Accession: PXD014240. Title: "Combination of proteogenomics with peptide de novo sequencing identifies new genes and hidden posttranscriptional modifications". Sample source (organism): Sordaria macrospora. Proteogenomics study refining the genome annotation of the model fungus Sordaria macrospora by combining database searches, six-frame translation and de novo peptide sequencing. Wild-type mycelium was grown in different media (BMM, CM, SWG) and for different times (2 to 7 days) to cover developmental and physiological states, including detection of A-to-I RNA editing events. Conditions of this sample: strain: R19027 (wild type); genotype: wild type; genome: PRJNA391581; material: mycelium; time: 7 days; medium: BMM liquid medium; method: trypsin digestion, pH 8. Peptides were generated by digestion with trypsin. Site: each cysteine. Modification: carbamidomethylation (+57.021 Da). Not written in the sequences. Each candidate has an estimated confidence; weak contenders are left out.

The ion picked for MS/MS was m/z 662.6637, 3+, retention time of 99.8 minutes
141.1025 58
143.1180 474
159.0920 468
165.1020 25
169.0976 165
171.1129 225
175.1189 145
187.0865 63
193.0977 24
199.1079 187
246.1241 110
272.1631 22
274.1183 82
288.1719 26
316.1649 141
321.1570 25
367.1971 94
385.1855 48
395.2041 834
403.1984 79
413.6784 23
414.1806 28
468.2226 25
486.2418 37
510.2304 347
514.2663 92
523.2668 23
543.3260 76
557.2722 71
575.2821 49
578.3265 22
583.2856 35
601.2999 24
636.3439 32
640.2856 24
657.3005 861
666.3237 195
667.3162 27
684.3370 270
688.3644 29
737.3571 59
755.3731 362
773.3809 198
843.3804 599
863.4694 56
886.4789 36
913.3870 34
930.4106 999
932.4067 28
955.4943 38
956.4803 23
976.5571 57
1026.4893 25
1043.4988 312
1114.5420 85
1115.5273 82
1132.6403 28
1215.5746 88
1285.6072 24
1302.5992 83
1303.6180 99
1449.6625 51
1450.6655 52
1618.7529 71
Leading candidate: GIPTPAFSTALSWFDGYR
Assignment confidence: 99%
Molecular formula: C94H132N22O26; Protein match: 6-phosphogluconate dehydrogenase, decarboxylating (SMACR_02832, A0A8S9A005); Observed mass: 1984.969 Da; Peptide ends: one end was not made by the enzyme; Stretches of unproven order: G1-I2, P3-F7, G16-Y17
Assignments: 141.1025: int(PA-CO) | 143.1180: a2 | 159.0920: W immonium | 169.0976: int(PA) | 171.1129: b2 | 175.1189: y1 | 199.1079: int(PT) | 246.1241: int(SW-CO) | 272.1631: int(ALS) | 274.1183: int(SW) | 316.1649: int(PAF) | 321.1570: y2-NH3 | 367.1971: int(PTPA) | 395.2041: y3 | 403.1984: int(PAFS) | 413.6784: y6-NH3^2+ | 510.2304: y4 | 514.2663: int(PTPAF) | 575.2821: int(PAFSTA) | 601.2999: int(PTPAFS) | 657.3005: y5 | 843.3804: y6 | 913.3870: y7-NH3 | 930.4106: y7 | 1043.4988: y8 | 1114.5420: y9 | 1215.5746: y10 | 1302.5992: y11